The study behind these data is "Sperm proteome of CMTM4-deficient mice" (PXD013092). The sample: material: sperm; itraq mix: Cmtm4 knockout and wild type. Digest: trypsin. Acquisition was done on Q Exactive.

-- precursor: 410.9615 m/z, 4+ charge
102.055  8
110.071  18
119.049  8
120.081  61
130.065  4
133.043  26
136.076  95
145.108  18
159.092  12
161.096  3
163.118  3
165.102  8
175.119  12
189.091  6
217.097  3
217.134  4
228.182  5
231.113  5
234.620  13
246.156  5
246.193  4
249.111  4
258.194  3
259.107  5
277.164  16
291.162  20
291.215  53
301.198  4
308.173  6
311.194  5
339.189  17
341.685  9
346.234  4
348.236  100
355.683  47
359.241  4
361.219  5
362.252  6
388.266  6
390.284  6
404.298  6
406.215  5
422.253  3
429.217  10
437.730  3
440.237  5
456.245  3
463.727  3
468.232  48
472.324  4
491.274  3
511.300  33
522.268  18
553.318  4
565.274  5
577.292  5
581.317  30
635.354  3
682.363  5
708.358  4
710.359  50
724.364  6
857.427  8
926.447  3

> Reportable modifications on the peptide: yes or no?
Yes. The peptide carries the following: an iTRAQ 4-plex tag on the N-terminus, carbamidomethylation on C7 and an iTRAQ 4-plex tag on K11.

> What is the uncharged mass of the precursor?
The value is 1639.817 Da, the product of (m/z − 1.00728) and 4.

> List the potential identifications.
(+144.10)-GHELEFC(+57.02)LYGK(+144.10) (0.99)

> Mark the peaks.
{"immonium E": 102.055, "immonium H": 110.071, "immonium F": 120.081, "immonium C(cam)": 133.043, "immonium Y": 136.076, "cleaved tag": 145.108, "b3^2": 234.620, "b4^2": 291.162, "y1": 291.215, "a2": 311.194, "b2": 339.189, "y2": 348.236, "b5^2": 355.683, "b6^2": 429.217, "a3": 440.237, "b3": 468.232, "y3": 511.300, "a4": 553.318, "b4": 581.317, "a5": 682.363, "b5": 710.359, "b6": 857.427}

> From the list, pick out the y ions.
y1, y2 and y3.

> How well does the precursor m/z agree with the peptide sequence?
Calculated m/z 410.9641 implies an error of -6.3 ppm.

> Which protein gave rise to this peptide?
Sortilin (Sort1, Q6PHU5), residues 694 to 704.

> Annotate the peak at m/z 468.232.
The peak at m/z 468.232 is the ion b3, which here means the first 3 residues (GHE), charge 1+.